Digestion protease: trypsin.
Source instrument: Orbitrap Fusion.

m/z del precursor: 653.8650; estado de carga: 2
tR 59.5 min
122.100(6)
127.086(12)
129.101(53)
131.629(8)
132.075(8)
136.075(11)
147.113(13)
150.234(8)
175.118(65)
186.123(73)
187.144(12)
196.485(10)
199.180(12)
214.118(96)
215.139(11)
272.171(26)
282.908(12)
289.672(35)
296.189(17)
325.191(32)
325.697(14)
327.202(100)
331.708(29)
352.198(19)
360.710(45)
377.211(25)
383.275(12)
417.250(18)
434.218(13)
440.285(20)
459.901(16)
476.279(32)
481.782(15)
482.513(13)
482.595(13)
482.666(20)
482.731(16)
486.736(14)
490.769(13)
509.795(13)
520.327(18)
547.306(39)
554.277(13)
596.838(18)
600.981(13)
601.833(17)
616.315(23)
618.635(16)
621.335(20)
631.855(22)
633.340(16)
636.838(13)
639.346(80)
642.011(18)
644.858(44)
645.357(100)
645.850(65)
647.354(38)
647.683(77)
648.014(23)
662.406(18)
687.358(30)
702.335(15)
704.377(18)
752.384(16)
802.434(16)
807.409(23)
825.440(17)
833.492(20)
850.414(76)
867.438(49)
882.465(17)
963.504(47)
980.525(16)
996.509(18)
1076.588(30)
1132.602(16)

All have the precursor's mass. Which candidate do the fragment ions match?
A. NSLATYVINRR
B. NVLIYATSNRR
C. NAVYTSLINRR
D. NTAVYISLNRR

B, which is NVLIYATSNRR.

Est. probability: 0.99
Interpreted peaks:
m/z 136.075: Y immonium
m/z 175.118: y1
m/z 186.123: a2
m/z 214.118: b2
m/z 327.202: b3
m/z 434.218: y7++
m/z 440.285: b4
m/z 490.769: y8++
m/z 547.306: y9++
m/z 596.838: y10++
m/z 616.315: y5-NH3
m/z 633.340: y5
m/z 644.858: prec-H2O++
m/z 645.357: prec-NH3++
m/z 687.358: y6-NH3
m/z 704.377: y6
m/z 850.414: y7-NH3
m/z 867.438: y7
m/z 963.504: y8-NH3
m/z 980.525: y8
m/z 1076.588: y9-NH3
m/z 1132.602: b10